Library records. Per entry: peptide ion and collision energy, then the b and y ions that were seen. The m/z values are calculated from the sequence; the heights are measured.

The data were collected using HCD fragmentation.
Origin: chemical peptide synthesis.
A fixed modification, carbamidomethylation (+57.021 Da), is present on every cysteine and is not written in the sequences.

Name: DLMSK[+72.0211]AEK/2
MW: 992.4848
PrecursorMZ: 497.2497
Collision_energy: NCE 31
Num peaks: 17
147.113 13 y(1)
229.118 53 b(2)
274.158 1 y(4)++
276.155 11 y(2)
317.674 1 y(5)++
324.157 1 b(5)++
347.193 19 y(3)
360.159 3 b(3)
383.194 10 y(6)++
439.736 1 y(7)++
447.191 1 b(4)
547.309 14 y(4)
634.341 71 y(5)
647.307 1 b(5)
765.381 100 y(6)
847.387 1 b(7)
878.465 1 y(7)

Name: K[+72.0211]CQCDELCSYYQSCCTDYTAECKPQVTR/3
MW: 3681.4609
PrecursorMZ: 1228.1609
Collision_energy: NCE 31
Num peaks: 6
175.119 100 y(1)
276.167 18 y(2)
375.235 6 y(3)
600.346 44 y(5)
893.313 5 b(6)
1661.664 16 y(26)++

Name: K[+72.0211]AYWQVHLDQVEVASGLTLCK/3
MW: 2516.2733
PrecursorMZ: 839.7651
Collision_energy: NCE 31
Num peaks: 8
147.113 14 y(1)
272.160 33 b(2)
435.224 100 b(3)
621.303 2 b(4)
671.333 24 b(10)++
720.867 5 b(11)++
785.388 11 b(12)++
1213.600 19 b(9)

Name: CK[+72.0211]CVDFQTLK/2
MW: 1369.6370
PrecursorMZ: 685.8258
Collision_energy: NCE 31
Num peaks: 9
147.113 100 y(1)
260.197 32 y(2)
361.245 29 y(3)
489.303 24 y(4)
556.231 4 b(8)++
620.253 1 b(4)
636.372 48 y(5)
751.398 49 y(6)
850.467 29 y(7)

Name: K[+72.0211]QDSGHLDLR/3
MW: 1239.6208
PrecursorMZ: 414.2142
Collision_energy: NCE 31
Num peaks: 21
175.119 42 y(1)
202.119 1 y(3)++
258.661 1 y(4)++
288.203 100 y(2)
327.190 35 y(5)++
329.182 15 b(2)
355.701 12 y(6)++
363.164 11 b(6)++
399.217 14 y(7)++
403.230 25 y(3)
444.209 5 b(3)
456.730 24 y(8)++
477.220 5 b(8)++
516.314 31 y(4)
520.760 7 y(9)++
588.262 4 b(5)
653.373 5 y(5)
710.394 5 y(6)
725.321 2 b(6)
797.426 4 y(7)
912.453 1 y(8)